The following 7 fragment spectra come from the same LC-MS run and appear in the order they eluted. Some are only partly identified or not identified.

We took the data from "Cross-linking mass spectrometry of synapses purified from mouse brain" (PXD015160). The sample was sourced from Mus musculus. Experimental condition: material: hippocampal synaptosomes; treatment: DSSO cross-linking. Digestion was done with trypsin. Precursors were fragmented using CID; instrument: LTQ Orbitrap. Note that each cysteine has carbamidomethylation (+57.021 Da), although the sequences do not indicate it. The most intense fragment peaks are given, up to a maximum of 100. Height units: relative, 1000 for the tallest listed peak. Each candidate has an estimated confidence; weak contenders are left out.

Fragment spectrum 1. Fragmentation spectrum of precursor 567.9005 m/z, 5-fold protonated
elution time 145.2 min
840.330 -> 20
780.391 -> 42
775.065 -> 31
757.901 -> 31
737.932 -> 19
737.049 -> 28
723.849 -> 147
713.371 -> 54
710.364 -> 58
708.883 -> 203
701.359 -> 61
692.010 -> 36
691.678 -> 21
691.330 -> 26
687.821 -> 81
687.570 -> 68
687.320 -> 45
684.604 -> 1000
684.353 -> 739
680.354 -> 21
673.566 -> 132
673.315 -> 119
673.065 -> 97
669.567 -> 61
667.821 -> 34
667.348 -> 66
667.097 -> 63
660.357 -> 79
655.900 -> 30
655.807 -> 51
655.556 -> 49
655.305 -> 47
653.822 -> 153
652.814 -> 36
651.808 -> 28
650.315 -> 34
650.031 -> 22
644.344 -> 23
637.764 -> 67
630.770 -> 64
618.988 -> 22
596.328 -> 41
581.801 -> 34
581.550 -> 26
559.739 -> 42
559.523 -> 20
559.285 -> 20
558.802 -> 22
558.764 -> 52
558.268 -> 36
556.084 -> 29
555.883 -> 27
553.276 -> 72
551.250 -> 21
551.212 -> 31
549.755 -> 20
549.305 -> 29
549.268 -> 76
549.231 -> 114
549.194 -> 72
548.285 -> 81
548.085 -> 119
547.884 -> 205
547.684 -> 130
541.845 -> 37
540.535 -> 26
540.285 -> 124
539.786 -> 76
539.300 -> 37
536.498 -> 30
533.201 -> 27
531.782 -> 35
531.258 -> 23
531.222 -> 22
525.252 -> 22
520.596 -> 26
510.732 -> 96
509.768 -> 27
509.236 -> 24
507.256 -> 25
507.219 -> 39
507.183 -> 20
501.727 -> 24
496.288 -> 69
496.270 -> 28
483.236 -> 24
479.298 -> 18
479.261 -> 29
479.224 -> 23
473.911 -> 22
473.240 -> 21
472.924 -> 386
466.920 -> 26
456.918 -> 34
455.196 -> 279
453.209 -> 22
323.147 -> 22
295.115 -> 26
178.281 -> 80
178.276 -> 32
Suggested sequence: no confident match

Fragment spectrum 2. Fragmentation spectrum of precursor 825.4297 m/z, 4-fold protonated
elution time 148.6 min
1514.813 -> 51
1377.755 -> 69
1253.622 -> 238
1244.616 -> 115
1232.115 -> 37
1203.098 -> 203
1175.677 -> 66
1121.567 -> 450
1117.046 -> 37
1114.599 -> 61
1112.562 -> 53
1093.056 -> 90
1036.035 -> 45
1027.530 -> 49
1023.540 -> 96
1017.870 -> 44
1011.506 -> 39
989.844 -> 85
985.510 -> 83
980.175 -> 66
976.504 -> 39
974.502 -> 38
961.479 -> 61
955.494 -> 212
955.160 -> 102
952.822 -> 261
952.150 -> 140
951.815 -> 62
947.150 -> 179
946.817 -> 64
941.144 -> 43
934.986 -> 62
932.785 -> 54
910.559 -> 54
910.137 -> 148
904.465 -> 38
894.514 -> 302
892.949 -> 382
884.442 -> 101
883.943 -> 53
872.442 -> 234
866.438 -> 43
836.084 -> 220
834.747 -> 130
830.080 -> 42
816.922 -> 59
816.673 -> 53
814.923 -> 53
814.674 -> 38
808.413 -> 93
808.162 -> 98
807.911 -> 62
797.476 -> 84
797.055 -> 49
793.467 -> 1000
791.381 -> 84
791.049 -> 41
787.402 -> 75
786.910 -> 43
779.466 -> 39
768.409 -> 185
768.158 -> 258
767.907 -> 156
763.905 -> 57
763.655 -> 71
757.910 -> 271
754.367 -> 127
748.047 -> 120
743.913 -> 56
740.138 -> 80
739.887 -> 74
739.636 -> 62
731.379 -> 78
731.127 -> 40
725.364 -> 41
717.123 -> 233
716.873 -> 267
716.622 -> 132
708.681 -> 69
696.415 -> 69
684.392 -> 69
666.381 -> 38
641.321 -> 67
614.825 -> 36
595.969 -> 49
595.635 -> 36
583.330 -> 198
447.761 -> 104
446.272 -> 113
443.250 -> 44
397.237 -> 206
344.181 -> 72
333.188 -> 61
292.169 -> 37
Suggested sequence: TEIVQLLLQHMAHPDAATTNGYTPLHISAR
Conf.: 99%
Matched peaks: y5 2+ = 292.169, y3 = 333.188, b3 = 344.181, y7 2+ = 397.237, b4 = 443.250, y4 = 446.272, y8 2+ = 447.761, y5 = 583.330, y17 3+ = 595.635, y17 3+ iso1 = 595.969, y11 2+ = 614.825, y18 3+ = 641.321, b6-H2O = 666.381, b6 = 684.392, y6 = 696.415, y20 3+ = 708.681, y27 4+ = 739.636, y27 4+ iso1 = 739.887, y27 4+ iso2 = 740.138, b21 3+ = 748.047, y21 3+ = 754.367, b13 2+ = 757.910, y28 4+ = 767.907, y28 4+ iso1 = 768.158, y28 4+ iso2 = 768.409, b7-H2O = 779.466, y15 2+ = 786.910, y7 = 793.467, y22 3+ = 797.055, b7 = 797.476, y23 3+ = 834.747, b23 3+ = 836.084, y24 3+ = 872.442, y17-H2O 2+ = 883.943, y17-NH3 2+ = 884.442, y17 2+ = 892.949, y8 = 894.514, y25 3+ = 910.137, b8 = 910.559, b17 2+ = 934.986, b26 3+ = 951.815, b26 3+ iso1 = 952.150, y26 3+ = 952.822, y18 2+ = 961.479, b18-H2O 2+ = 976.504, b18 2+ = 985.510, y28 3+ = 1023.540, b19-NH3 2+ = 1027.530, b19 2+ = 1036.035, b20 2+ = 1093.056, b21-H2O 2+ = 1112.562, y10 = 1114.599, b21 2+ = 1121.567, b10 = 1175.677, b22 2+ = 1203.098, b23-H2O 2+ = 1244.616, b23 2+ = 1253.622, b12 = 1377.755, b13 = 1514.813

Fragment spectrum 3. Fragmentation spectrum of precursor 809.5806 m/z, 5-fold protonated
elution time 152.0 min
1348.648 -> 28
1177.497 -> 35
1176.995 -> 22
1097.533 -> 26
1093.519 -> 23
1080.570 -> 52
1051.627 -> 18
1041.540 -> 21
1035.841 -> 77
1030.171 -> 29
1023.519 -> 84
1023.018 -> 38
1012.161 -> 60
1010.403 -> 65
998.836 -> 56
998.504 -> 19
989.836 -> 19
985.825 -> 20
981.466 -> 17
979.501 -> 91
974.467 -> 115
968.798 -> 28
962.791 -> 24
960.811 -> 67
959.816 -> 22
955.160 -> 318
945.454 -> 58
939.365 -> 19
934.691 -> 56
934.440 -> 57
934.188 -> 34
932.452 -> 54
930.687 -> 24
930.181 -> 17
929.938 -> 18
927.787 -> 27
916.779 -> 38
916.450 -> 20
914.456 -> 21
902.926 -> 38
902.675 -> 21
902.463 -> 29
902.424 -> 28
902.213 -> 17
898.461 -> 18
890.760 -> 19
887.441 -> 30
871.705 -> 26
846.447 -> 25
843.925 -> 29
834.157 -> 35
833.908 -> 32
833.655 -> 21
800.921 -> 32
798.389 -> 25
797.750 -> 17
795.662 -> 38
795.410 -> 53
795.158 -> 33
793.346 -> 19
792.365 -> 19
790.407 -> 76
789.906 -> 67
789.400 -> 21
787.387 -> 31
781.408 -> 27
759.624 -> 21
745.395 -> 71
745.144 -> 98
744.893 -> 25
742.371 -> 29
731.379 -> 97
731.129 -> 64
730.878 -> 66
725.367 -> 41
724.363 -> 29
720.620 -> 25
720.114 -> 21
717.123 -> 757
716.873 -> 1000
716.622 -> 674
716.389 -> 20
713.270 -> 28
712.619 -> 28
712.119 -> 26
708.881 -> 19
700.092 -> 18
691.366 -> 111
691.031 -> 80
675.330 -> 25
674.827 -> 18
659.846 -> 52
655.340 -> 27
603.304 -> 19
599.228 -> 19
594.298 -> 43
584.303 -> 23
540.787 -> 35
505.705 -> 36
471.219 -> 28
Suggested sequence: YFQCNPEALSSEDGAHTLTCALM(ox)LLNTDLHGHNIGK
Conf.: 90%
Matched peaks: y11-H2O 2+ = 594.298, b4 = 599.228, y11 2+ = 603.304, y12 2+ = 659.846, b5 = 713.270, y13 2+ = 716.389, y14 2+ = 789.906, y14 2+ iso1 = 790.407, y15 2+ = 846.447, y25 3+ = 916.450, y25 3+ iso1 = 916.779, b7 = 939.365, y26 3+ = 945.454, y27 3+ = 974.467, b8 = 1010.403, y28 3+ = 1012.161, y29 3+ = 1035.841, b21 2+ = 1176.995, b21 2+ iso1 = 1177.497

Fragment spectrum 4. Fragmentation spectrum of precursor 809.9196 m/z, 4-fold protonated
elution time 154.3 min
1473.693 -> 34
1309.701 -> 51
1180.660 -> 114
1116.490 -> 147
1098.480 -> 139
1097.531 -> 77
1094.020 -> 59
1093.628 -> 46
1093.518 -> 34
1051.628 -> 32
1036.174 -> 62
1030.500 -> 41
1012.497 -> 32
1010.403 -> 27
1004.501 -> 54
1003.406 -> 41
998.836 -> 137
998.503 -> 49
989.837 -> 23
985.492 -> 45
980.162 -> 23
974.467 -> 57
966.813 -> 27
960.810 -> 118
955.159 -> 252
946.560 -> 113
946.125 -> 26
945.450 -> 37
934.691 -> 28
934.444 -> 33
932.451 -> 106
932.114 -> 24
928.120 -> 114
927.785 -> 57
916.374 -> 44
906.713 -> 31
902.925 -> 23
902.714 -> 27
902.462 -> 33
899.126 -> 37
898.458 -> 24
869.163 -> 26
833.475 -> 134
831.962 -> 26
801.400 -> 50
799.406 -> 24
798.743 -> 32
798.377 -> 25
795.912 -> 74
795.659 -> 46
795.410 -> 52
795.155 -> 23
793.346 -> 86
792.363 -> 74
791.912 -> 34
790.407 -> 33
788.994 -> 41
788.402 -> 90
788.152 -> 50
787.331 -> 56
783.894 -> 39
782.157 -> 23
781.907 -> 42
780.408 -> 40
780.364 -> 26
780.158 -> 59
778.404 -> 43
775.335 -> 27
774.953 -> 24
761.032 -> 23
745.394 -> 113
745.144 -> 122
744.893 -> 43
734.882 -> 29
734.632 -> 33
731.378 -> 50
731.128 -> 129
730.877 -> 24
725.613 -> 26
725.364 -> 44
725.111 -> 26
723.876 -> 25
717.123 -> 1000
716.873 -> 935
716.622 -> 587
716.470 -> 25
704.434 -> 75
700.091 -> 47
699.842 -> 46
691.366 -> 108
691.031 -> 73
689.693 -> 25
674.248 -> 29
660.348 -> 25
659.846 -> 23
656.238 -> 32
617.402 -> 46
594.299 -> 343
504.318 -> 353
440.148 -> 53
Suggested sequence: unidentified

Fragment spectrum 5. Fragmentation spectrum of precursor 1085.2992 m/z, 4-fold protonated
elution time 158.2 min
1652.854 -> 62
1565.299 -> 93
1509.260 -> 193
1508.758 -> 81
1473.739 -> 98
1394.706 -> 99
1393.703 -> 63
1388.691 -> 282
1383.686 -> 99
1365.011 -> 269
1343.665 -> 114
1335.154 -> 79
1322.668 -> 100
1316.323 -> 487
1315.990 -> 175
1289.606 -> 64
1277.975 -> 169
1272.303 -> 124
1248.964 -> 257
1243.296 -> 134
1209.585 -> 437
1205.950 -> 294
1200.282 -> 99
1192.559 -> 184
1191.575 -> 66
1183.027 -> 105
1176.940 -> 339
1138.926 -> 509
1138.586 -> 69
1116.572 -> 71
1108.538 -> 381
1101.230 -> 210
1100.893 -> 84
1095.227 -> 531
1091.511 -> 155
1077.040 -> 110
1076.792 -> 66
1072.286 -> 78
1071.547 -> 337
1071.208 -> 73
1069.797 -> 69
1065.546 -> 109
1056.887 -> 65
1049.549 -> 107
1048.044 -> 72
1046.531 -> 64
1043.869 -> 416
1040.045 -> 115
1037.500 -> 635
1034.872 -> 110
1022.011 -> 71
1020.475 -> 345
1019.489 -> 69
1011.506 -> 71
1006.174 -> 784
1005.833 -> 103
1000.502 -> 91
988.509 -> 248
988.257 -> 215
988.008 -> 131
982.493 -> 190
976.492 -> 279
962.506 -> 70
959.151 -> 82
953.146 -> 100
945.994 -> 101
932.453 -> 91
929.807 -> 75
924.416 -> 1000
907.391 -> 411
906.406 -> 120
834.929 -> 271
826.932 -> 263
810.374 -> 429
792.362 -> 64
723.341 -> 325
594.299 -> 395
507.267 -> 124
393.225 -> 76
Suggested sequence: RAALPSHVVTMLDNFPTNLHPM(ox)SQLSAAITALNSESNFAR
Conf.: 75%
Also possible: RAALPSHVVTM(ox)LDNFPTNLHPMSQLSAAITALNSESNFAR (10%)
These differ only in where the modification sits.
Matched peaks, taking the likeliest candidate: y3 = 393.225, y4 = 507.267, y5 = 594.299, y6 = 723.341, y7-H2O = 792.362, y7 = 810.374, b15 2+ = 826.932, y8-H2O = 906.406, y8-NH3 = 907.391, y8 = 924.416, b25 3+ = 929.807, b27 3+ = 982.493, b28 3+ = 1006.174, y9-H2O = 1019.489, y9-NH3 = 1020.475, y9 = 1037.500, b29 3+ = 1043.869, y10-NH3 = 1091.511, b31 3+ = 1101.230, y10 = 1108.538, b32 3+ = 1138.926, b33 3+ = 1176.940, y11-H2O = 1191.575, y11-NH3 = 1192.559, b34 3+ = 1205.950, y11 = 1209.585, b35 3+ = 1248.964, b36 3+ = 1277.975, b37 3+ = 1315.990, b37 3+ iso1 = 1316.323, y12 = 1322.668, y25-NH3 2+ = 1335.154, y25 2+ = 1343.665, b38 3+ = 1365.011, b39 3+ = 1388.691, y13 = 1393.703, y39 3+ = 1394.706, b28 2+ = 1508.758, b28 2+ iso1 = 1509.260, b29 2+ = 1565.299, b15 = 1652.854

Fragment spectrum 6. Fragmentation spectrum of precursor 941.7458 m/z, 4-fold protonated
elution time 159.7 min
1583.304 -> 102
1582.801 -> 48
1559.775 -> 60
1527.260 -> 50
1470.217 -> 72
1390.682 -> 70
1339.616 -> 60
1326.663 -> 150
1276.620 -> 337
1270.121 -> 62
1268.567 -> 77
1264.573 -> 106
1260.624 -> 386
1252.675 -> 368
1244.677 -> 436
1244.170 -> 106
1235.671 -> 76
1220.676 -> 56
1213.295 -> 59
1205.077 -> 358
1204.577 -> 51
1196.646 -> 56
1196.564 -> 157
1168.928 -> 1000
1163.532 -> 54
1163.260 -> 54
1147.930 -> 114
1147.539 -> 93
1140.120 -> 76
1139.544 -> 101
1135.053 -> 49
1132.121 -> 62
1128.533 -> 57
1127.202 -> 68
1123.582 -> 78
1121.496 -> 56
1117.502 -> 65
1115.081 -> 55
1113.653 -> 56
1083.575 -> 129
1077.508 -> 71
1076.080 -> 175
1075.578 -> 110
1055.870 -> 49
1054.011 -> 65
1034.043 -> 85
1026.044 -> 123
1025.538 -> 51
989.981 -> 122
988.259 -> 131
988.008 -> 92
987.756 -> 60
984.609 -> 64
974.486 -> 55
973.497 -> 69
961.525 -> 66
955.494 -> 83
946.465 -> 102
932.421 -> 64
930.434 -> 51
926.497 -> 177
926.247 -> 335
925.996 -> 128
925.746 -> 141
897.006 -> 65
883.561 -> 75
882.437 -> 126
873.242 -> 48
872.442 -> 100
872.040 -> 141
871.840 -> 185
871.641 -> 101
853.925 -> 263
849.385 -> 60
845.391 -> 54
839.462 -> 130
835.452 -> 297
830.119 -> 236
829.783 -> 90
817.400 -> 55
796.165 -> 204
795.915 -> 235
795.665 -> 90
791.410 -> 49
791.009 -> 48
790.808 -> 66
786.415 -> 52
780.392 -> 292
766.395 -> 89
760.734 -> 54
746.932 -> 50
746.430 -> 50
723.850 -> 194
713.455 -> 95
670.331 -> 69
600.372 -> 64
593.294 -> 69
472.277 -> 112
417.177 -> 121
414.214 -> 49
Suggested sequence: GSIM(ox)LDREASSLPQLVEMIADHQIETGLLKPDLK
Conf.: 70%
Also possible: GSIMLDREASSLPQLVEM(ox)IADHQIETGLLKPDLK (20%)
These differ only in where the modification sits.
Matched peaks, taking the likeliest candidate: y4 = 472.277, y5 = 600.372, y6 = 713.455, y13 2+ = 746.430, y13 2+ iso1 = 746.932, y22 3+ = 830.119, y15 2+ = 839.462, y8 = 883.561, prec-CH4SO 4+ = 925.746, prec-CH4SO 4+ iso1 = 925.996, prec-CH4SO 4+ iso2 = 926.247, prec-CH4SO 4+ iso3 = 926.497, y17 2+ = 961.525, y9 = 984.609, y18 2+ = 1026.044, y19 2+ = 1075.578, y19 2+ iso1 = 1076.080, y10 = 1113.653, y20 2+ = 1132.121, b11 = 1163.532, b32 3+ = 1168.928, y22-H2O 2+ = 1235.671, y22 2+ = 1244.677, b23-H2O 2+ = 1260.624, b12 = 1276.620, b25 2+ = 1390.682, b29 2+ = 1582.801, b29 2+ iso1 = 1583.304

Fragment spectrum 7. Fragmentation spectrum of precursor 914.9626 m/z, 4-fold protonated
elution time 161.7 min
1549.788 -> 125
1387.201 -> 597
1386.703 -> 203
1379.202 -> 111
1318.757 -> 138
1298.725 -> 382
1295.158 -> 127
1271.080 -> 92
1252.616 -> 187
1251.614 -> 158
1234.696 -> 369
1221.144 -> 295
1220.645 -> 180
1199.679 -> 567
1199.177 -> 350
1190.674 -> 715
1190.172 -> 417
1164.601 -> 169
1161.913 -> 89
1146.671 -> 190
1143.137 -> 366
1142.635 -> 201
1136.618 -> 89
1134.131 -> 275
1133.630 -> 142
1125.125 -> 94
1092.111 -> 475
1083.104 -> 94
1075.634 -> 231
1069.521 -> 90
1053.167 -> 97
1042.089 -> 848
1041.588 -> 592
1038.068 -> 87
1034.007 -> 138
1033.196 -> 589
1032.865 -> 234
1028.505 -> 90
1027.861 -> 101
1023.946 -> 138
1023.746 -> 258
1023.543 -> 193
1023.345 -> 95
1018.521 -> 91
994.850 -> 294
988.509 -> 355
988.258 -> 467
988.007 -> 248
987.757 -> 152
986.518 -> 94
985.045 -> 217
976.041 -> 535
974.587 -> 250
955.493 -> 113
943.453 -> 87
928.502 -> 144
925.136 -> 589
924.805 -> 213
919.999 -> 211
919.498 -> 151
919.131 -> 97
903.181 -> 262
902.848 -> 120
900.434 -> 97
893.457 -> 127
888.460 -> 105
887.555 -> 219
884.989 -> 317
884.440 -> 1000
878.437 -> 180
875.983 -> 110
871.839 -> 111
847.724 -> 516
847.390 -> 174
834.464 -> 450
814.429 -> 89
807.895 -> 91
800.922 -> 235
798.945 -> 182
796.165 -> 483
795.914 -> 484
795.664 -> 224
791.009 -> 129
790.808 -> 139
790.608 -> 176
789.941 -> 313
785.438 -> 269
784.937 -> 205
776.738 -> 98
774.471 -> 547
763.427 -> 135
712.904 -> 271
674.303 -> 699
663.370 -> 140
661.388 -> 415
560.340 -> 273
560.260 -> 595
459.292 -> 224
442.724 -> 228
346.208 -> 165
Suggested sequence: unidentified